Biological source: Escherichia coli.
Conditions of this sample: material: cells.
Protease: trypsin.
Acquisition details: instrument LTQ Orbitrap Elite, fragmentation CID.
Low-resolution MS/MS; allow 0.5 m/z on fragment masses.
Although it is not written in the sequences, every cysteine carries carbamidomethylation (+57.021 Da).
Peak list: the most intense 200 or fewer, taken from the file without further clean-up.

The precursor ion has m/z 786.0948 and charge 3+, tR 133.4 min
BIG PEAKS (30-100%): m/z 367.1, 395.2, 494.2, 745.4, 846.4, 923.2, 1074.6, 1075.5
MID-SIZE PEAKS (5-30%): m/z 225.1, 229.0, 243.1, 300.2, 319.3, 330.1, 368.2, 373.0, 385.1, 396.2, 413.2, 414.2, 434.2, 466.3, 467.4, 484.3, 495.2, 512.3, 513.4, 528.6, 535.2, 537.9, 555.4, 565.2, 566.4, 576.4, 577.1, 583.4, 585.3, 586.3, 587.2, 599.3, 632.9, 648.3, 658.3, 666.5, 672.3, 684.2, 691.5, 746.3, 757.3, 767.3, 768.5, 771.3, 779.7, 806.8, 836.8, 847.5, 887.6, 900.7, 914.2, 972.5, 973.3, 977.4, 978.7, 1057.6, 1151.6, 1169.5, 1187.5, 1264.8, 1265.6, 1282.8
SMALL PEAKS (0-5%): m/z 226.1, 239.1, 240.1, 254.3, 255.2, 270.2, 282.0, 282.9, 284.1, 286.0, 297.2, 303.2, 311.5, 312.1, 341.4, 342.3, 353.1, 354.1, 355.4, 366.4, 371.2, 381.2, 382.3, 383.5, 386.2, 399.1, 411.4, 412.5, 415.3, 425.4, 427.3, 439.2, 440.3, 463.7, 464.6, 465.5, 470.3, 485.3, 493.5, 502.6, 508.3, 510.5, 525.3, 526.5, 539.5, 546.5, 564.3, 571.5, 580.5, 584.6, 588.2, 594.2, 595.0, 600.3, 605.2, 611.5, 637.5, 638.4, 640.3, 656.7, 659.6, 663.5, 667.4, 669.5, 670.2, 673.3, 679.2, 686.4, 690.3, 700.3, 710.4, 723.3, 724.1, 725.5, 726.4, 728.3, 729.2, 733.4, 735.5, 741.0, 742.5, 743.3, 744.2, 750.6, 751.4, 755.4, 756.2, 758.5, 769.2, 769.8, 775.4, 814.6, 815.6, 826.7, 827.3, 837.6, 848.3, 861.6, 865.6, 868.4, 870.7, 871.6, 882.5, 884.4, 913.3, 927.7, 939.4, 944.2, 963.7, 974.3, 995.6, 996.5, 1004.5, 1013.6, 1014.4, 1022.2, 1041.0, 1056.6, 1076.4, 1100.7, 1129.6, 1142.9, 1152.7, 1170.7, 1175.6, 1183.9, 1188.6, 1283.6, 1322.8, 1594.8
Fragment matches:
b2-H2O 225.1
b2 243.1
b3 300.2
y3 319.3
b4-H2O 395.2
b4-H2O 13C 396.2
b4 413.2
y4 434.2
a5 484.3
b5-H2O 494.2
b5-H2O 13C 495.2
b5 512.3
b5 13C 513.4
y5 535.2
y10²⁺ 537.9
b6 583.4
b6 13C 584.6
b11²⁺ or y11-H2O²⁺ 585.3
b12-H2O²⁺ 632.9
y6 648.3
b7-H2O 666.5
b7-H2O 13C 667.4
y7 745.4
y7 13C 746.3
y15²⁺ 836.8
y8 846.4
y8 13C 847.5
y16²⁺ 887.6
y17²⁺ 923.2
y18²⁺ 972.5
y9 977.4
y20²⁺ 1057.6
y10 1074.6
y10 13C 1075.5
b11-H2O 1151.6
b11-H2O 13C 1152.7
b11 or y11-H2O 1169.5
y11 1187.5
y11 13C 1188.6
b12 1282.8
Candidate sequences:
* ELGLVATDTLRLPMTPITDSGR (very strong, 99%)
Molecular formula: C101H174N28O34S
Calculated monoisotopic mass: 2355.2468 Da
Intensity explained: 53%
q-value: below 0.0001
Source protein: 4-hydroxy-tetrahydrodipicolinate synthase (dapA, P63944)
Taxon: Escherichia coli
Measured neutral mass: 2355.263 Da